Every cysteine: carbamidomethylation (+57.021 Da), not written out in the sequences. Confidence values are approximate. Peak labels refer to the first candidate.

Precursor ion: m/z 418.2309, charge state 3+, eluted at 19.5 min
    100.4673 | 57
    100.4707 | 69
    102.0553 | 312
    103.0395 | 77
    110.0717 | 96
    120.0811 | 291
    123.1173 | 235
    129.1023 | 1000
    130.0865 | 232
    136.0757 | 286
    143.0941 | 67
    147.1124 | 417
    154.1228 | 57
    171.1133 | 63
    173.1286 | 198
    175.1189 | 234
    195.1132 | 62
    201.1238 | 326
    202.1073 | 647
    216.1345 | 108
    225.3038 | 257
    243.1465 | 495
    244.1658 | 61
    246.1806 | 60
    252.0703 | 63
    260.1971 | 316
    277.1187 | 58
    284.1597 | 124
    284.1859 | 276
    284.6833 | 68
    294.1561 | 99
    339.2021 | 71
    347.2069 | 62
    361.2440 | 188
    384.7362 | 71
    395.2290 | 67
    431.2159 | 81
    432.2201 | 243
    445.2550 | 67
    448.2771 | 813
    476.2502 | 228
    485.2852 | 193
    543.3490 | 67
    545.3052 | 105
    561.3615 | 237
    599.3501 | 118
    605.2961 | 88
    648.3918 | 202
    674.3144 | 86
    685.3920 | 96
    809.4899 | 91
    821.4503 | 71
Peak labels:
* 147.11 = y1
* 260.20 = y2
* 361.24 = y3
* 448.28 = y4
* 561.36 = y5
* 648.39 = y6
* 347.21 = b3
* 476.25 = b4
* 605.30 = b5
* 129.10 = y1-H2O
* 130.09 = y1-NH3
* 543.35 = y5-H2O
* 674.31 = b6-H2O
* 102.06 = imm. E
* 120.08 = imm. F
Likeliest peptide: KAFEESLSTLK [99%]
PTMs: none
Precursor error: -0.2 ppm
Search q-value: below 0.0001
Source protein: Endothelin-converting enzyme 1 (Ece1, Q4PZA2)
Organism: Mus musculus

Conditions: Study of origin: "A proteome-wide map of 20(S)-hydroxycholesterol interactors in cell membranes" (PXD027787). Sample source (organism): Mus musculus. Recorded for this sample: strain: NIH3T3; material: cell lysate; extract: biotinylated 20(S)-hydroxycholesterol probe pulldown. The protease here was trypsin. Frag. method: HCD.